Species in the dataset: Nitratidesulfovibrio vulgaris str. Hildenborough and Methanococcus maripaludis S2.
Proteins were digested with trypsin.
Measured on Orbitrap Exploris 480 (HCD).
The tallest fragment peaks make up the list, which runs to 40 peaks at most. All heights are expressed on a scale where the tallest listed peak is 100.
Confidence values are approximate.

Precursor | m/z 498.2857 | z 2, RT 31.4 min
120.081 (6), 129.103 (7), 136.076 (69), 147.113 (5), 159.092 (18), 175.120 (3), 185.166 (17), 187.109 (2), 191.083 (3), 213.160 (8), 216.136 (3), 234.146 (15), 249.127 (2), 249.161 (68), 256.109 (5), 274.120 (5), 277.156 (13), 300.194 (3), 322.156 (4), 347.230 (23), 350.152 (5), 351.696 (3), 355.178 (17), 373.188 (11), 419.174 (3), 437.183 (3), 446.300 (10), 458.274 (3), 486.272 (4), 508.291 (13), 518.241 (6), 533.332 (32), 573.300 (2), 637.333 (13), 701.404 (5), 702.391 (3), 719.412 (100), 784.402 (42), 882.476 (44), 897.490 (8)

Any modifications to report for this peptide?
None to report.

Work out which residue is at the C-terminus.
Lysine, K.

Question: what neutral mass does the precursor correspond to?
994.557 Da, found by subtracting 1.00728 from the m/z and multiplying the difference by 2.

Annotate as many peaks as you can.
147.113 = y1 +K | 234.146 = y2 +S | 347.230 = y3 +L | 446.300 = y4 +V | 533.332 = y5 +S | 719.412 = y6 +W | 882.476 = y7 +Y | 277.156 = b2 +IY | 129.103 = y1-H2O | 216.136 = y2-H2O | 701.404 = y6-H2O | 702.391 = y6-NH3 | 351.696 = y6-NH3(2+) | 249.161 = a2 | 185.166 = int. VL-CO | 187.109 = int. SV | 213.160 = int. VL | 256.109 = int. WS-H2O | 274.120 = int. WS | 300.194 = int. SVL | 322.156 = int. YW-CO | 350.152 = int. YW | 355.178 = int. WSV-H2O | 373.188 = int. WSV | 419.174 = int. YWS-H2O | 437.183 = int. YWS | 486.272 = int. WSVL | 136.076 = imm(Y) | 159.092 = imm(W)

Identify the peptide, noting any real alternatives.
IYWSVLSK
Confidence: high